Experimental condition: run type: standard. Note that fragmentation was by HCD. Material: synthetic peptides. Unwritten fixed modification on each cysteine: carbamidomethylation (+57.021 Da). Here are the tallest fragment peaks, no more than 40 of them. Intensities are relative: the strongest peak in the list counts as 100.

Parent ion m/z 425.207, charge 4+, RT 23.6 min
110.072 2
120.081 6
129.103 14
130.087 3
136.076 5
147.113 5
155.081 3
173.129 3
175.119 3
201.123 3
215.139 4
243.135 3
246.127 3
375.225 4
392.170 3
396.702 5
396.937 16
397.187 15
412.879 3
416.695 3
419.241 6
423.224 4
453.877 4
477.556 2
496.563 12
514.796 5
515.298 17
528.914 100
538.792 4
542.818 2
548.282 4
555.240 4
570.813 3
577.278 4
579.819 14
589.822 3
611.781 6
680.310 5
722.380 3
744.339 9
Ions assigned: 110.072 imm. H | 155.081 int(PG) | 175.119 y1 | 392.170 y3 | 396.937 y13(4+) | 397.187 y13(4+) M+1 | 453.877 y10(3+) | 477.556 y11(3+) | 496.563 y12(3+) | 528.914 y13(3+) | 555.240 y8(2+) | 611.781 y9(2+) | 680.310 y10(2+) | 744.339 y12(2+)
Call: LPGAHLQRCSWGCR (near certain, 99%)
Chemical formula: C71H112N26O19S2
Calculated mass: 1696.8038 Da
Intensity explained: 58%
Measured neutral mass: 1696.799 Da
Order not shown by the fragments: Q7-W11, G12-C13